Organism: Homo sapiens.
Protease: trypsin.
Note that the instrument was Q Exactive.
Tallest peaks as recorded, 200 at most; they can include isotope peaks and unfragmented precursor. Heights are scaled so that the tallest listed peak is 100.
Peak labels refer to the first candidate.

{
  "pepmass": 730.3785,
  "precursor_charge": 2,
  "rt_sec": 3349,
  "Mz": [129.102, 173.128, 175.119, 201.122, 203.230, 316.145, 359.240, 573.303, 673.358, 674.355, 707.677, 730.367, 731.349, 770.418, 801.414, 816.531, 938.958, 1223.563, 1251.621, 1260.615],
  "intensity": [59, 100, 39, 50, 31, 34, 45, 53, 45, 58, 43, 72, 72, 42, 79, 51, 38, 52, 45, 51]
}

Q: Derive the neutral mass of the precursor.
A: Neutral mass: 1458.742 Da; formula: (m/z − 1.00728) × 2.

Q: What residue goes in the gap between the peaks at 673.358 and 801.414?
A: The gap amounts to 128.056; the matching residue is glutamine (Q) at residue mass 128.059.

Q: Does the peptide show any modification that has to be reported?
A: Yes, list a diglycine remnant of ubiquitin on K5.

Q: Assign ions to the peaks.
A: 175.119 [y1] | 359.240 [y3] | 673.358 [y6] | 801.414 [y7] | 201.122 [b2] | 316.145 [b3] | 173.128 [a2]

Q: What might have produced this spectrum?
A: TVDTK[+114.0429]QAQDLAR (99%)